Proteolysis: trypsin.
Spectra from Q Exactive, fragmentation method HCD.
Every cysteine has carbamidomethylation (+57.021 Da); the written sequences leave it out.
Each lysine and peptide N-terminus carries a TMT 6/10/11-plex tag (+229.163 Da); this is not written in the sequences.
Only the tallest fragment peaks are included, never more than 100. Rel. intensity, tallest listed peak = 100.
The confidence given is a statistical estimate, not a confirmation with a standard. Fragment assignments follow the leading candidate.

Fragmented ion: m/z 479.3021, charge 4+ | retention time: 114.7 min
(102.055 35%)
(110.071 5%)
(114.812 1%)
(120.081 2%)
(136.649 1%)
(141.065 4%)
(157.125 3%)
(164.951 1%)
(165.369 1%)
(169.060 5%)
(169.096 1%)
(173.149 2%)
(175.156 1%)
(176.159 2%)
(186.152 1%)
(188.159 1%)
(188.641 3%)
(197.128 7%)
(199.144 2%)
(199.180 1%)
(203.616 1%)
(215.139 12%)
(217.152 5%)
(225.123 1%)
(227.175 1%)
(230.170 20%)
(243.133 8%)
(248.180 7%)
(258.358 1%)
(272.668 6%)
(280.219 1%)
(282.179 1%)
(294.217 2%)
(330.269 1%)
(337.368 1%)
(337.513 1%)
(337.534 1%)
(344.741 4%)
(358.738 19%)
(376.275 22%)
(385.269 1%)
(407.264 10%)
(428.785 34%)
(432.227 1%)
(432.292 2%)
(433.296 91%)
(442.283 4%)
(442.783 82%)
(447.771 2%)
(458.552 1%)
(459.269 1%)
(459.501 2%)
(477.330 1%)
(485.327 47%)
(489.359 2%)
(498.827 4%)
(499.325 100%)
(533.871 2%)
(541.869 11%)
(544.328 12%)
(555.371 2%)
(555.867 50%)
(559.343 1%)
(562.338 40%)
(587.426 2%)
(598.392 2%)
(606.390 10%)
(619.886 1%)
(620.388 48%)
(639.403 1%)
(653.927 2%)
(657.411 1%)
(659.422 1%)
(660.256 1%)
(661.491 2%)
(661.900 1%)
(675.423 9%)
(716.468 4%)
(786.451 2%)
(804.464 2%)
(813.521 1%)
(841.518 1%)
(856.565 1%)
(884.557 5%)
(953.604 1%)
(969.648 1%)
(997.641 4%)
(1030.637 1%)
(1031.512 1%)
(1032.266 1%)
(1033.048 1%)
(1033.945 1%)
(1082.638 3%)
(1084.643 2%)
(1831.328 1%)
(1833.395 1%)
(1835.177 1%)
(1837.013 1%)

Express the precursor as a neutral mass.
1913.179 Da. Working: subtract the proton mass 1.00728 from the m/z, then multiply by 4.

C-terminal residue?
Residue: lysine (K).

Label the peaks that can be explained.
376.275 (y1) | 188.641 (y1++) | 433.296 (y2) | 217.152 (y2++) | 562.338 (y3) | 675.423 (y4) | 804.464 (y5) | 1030.637 (y7) | 587.426 (b1) | 294.217 (b1++) | 716.468 (b2) | 358.738 (b2++) | 813.521 (b3) | 407.264 (b3++) | 884.557 (b4) | 442.783 (b4++) | 997.641 (b5) | 499.325 (b5++) | 555.867 (b6++) | 620.388 (b7++) | 544.328 (y3-H2O) | 272.668 (y3-H2O++) | 657.411 (y4-H2O) | 786.451 (y5-H2O) | 1084.643 (y8-NH3) | 856.565 (a4) | 969.648 (a5) | 169.096 (internal PA) | 199.180 (internal LL-CO) | 215.139 (internal LE-CO) | 225.123 (internal LE-H2O) | 227.175 (internal LL) | 243.133 (internal LE) | 282.179 (internal PAL) | 102.055 (Imm-E) | 230.170 (cleaved tag)

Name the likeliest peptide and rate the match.
KEPALLELEGK (confidence 99%)

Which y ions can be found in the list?
y1, y2, y3, y4, y5 and y7.